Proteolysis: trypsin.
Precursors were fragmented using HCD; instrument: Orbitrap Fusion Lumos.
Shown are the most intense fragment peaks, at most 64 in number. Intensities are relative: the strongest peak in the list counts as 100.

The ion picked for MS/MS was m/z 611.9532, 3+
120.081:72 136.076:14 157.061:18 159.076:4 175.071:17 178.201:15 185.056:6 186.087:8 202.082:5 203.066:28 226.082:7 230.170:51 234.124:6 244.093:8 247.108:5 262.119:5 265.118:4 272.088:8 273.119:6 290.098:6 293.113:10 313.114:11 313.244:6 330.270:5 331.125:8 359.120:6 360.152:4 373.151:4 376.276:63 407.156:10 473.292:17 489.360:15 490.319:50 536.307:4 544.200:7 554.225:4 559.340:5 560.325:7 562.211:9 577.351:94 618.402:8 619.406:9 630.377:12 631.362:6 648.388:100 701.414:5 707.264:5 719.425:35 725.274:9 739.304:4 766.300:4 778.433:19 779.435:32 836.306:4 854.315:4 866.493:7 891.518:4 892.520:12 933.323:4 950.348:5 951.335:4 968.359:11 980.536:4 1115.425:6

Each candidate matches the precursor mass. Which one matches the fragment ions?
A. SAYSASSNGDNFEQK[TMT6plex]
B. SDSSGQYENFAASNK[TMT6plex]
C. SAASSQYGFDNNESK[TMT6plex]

Best fit: B

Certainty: very strong, 99%
Ions assigned: 120.081 -> imm. F, 136.076 -> imm. Y, 159.076 -> int(AS), 175.071 -> a2, 185.056 -> b2-H2O, 186.087 -> int(GQ), 202.082 -> int(SN), 203.066 -> b2, 226.082 -> int(EN-H2O), 230.170 -> cleaved tag, 234.124 -> int(NF-CO), 244.093 -> int(EN), 262.119 -> int(NF), 265.118 -> int(YE-CO), 272.088 -> b3-H2O, 273.119 -> int(SGQ), 290.098 -> b3, 293.113 -> int(YE), 359.120 -> b4-H2O, 360.152 -> int(SSGQ), 376.276 -> y1, 407.156 -> int(YEN), 473.292 -> y2-NH3, 490.319 -> y2, 544.200 -> b6-H2O, 554.225 -> int(YENF), 559.340 -> y3-H2O, 560.325 -> y3-NH3, 562.211 -> b6, 577.351 -> y3, 630.377 -> y4-H2O, 631.362 -> y4-NH3, 648.388 -> y4, 701.414 -> y5-H2O, 707.264 -> b7-H2O, 719.425 -> y5, 725.274 -> b7, 836.306 -> b8-H2O, 854.315 -> b8, 866.493 -> y6, 950.348 -> b9-H2O, 951.335 -> b9-NH3, 968.359 -> b9, 980.536 -> y7, 1115.425 -> b10